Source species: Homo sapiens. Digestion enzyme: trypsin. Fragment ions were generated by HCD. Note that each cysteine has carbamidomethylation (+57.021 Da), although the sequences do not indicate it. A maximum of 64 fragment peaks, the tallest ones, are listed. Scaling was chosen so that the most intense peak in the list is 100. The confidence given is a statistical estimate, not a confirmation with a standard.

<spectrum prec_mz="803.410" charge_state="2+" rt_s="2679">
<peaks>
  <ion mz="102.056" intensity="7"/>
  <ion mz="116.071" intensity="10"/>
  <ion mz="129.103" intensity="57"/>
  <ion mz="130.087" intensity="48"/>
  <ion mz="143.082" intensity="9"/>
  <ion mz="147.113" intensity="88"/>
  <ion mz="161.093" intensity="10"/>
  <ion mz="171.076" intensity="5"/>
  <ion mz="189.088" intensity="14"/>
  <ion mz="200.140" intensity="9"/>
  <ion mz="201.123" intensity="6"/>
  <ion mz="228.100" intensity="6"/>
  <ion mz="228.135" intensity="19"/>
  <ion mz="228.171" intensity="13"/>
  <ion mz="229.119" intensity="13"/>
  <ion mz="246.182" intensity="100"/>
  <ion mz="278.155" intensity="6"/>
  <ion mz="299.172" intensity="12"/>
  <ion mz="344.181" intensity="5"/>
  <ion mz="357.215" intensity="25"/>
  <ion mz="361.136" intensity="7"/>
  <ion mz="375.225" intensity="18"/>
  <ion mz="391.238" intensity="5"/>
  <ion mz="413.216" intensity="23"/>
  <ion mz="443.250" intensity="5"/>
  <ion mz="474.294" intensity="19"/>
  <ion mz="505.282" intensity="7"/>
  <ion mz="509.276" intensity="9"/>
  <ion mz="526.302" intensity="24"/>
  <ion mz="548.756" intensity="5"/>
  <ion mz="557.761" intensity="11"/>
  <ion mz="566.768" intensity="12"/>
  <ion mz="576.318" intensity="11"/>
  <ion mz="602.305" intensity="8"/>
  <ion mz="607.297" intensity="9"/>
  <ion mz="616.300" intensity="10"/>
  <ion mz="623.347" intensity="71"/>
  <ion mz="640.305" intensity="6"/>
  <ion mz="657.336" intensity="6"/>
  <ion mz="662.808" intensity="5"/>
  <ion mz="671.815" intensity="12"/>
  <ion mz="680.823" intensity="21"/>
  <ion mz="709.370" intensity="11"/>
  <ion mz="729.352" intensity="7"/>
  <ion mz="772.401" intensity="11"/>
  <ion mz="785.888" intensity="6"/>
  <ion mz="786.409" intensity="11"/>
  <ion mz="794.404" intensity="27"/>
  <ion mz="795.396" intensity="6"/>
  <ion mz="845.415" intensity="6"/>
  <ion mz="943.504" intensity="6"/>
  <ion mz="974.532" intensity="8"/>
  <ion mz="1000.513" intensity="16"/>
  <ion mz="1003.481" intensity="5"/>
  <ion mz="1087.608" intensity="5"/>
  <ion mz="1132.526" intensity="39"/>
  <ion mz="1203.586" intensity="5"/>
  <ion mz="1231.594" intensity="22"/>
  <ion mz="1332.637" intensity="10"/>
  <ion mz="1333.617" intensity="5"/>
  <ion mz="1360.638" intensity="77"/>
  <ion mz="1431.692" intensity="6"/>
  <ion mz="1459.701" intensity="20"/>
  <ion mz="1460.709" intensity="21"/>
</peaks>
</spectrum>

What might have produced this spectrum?
* STGDGTLGRASEVEVK	0.99

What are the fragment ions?
102.056: imm E, 129.103: y1-H2O+, 130.087: y1-NH3+, 147.113: y1+, 161.093: a2+, 171.076: b2-H2O+, 189.088: b2+, 201.123: int(EV-CO), 228.100: b3-H2O+, 228.171: y2-H2O+, 229.119: int(EV), 246.182: y2+, 357.215: y3-H2O+, 361.136: b4+, 375.225: y3+, 474.294: y4+, 557.761: b12-H2O++, 566.768: b12++, 607.297: b13-H2O++, 616.300: b13++, 623.347: y12++, 671.815: b14-H2O++, 680.823: b14++, 709.370: y14++, 794.404: prec-H2O++, 845.415: b9+, 974.532: y9+, 1003.481: b11+, 1087.608: y10+, 1132.526: b12+, 1231.594: b13+, 1332.637: a14+, 1360.638: b14+, 1459.701: b15+, 1460.709: b15+ 13C

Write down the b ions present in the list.
b2, b4, b9, b11, b12, b13, b14 and b15.

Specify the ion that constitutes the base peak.
The m/z 246.182 peak is y2+, meaning the last 2 residues (VK), charge 1+.

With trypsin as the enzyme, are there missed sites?
Missed cleavages: 1; C-terminal to R9.